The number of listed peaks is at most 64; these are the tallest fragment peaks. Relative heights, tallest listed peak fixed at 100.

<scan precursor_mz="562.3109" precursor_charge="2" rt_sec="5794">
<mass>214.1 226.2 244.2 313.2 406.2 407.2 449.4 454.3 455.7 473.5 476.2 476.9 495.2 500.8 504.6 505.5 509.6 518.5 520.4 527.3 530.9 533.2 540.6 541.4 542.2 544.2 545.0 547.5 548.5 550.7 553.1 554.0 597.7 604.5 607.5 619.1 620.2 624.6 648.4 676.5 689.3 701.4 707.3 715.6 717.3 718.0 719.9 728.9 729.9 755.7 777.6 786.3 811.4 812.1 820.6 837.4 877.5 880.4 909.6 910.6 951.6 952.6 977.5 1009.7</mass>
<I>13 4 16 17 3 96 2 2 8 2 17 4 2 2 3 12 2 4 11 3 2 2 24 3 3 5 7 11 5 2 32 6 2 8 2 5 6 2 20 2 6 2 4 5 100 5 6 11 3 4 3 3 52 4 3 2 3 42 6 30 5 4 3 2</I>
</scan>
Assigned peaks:
m/z 214.1: b2
m/z 226.2: y2-H2O
m/z 244.2: y2
m/z 313.2: b3
m/z 407.2: y3
m/z 476.2: b4
m/z 505.5: y8^2
m/z 520.4: y4
m/z 553.1: precursor-H2O^2
m/z 648.4: y5
m/z 717.3: b6
m/z 811.4: y6
m/z 880.4: b7
m/z 910.6: y7
m/z 977.5: b8
m/z 1009.7: y8
Best match: (+43.01)-AVVYQIYPK
Assignment confidence: 90%
Mods: carbamylation on the N-terminus | Explained intensity: 68% | Protein match: Trehalose-6-phosphate hydrolase (treA, P39795) | Location: 12-20 | Organism: Bacillus subtilis | Stretches of unproven order: none

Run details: The sample was sourced from Bacillus subtilis subsp. subtilis str. 168. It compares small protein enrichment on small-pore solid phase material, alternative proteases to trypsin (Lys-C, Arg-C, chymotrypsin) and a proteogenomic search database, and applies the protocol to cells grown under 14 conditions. Proteins were digested with trypsin. Fragmented by CID. Expect fragment mass errors of up to 0.5 m/z.